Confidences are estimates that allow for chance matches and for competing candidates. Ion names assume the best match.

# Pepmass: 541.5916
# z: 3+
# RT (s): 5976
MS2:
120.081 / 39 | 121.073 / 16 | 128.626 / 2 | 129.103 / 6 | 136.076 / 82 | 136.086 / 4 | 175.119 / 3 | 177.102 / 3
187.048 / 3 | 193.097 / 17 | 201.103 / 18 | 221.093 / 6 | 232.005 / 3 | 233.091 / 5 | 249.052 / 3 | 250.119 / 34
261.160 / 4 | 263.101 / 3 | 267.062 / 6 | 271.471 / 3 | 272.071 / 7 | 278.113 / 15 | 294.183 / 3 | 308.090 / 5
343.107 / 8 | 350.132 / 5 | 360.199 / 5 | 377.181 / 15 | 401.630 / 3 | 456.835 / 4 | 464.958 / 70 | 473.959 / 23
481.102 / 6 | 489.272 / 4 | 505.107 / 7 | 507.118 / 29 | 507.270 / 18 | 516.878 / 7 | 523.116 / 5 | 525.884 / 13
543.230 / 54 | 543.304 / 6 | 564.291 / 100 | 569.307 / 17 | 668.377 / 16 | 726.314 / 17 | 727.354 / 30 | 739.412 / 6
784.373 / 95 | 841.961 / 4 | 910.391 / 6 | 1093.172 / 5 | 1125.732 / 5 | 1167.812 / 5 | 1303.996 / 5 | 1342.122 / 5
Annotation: {"y1": 175.119, "y3": 360.199, "y4": 507.270, "y5": 564.291, "y6": 727.354, "y7": 784.373, "b2": 278.113, "b3": 377.181, "b6": 726.314, "a2": 250.119, "int GY-CO": 193.097, "int GY": 221.093, "int FL": 261.160, "int DF": 263.101, "int SDF": 350.132, "F immonium": 120.081, "Y immonium": 136.076}
Candidate peptides: {"NYVSDFLGYGFNAR": 0.99}
Modified residues: none | Elemental formula: C75H103N19O22 | Error: +0.3 ppm | Intensity explained: 55% | Neutral mass: 1621.753 Da

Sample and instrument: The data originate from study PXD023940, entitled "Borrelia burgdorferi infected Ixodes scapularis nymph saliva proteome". The study identifies saliva proteins secreted by Ixodes scapularis nymph ticks, uninfected or infected with Borrelia burgdorferi, to find candidates linked to Lyme disease transmission. Saliva was collected non-invasively from unfed nymphs, from nymphs fed on rabbits every 12 h through 72 h, and from replete-fed nymphs. Each time point was analysed by LC-MS/MS in triplicate. The sample: organism: Ixodes scapularis; material: saliva. enzyme=trypsin. The experiment used Q Exactive as its mass spectrometer.